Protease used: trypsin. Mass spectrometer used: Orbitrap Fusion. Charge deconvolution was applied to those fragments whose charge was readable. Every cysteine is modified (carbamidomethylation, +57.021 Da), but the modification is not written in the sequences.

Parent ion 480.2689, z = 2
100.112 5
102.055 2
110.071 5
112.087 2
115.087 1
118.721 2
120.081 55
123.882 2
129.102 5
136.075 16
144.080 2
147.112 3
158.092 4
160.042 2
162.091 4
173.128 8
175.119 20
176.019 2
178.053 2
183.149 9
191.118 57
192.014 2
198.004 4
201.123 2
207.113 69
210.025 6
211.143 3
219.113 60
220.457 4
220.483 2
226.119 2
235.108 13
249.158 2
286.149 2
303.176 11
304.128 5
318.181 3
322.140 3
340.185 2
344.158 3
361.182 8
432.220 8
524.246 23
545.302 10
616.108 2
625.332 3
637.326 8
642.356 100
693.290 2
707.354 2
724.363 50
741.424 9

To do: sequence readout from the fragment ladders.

Precursor m/z = 480.2689, charge = 2+, neutral mass = 958.523 Da.

Beginning at water plus a proton (19.018), read the y ions from the C-terminus:
y1 175.119: +156.101 = R
y2 303.176: +128.057 = Q
y3 432.220: +129.044 = E
y4 545.302: +113.082 = L/I
y5 642.356: +97.054 = P
y6 741.424: +99.068 = V
Interval from the last y ion to the full peptide (MH+): 218.11 = a gap that may be A + F (this step gives no order)

Start at 1.007 (a proton) and follow the b series from the N-terminus:
b2 219.113: +218.106 = a gap that may be A + F (this step gives no order)
b3 318.181: +99.068 = V

These singly charged ions give only part of the sequence: [218.106 Da]VPLEQR. L stands for leucine or isoleucine, which have the same mass.

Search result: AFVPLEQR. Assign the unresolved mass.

AF weighs 218.106, for the gap of 218.106.
Whole peptide: calculated 958.524 Da, measured 958.523.

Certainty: 99%
Labelled peaks: 102.055 (imm(E)); 112.087 (imm(R-NH3)); 120.081 (imm(F)); 158.092 (y1-NH3); 175.119 (y1); 183.149 (internal PL-CO); 191.118 (a2); 211.143 (internal PL); 219.113 (b2); 286.149 (y2-NH3); 303.176 (y2); 318.181 (b3); 340.185 (internal PLE); 432.220 (y3); 545.302 (y4); 625.332 (y5-NH3); 642.356 (y5); 741.424 (y6)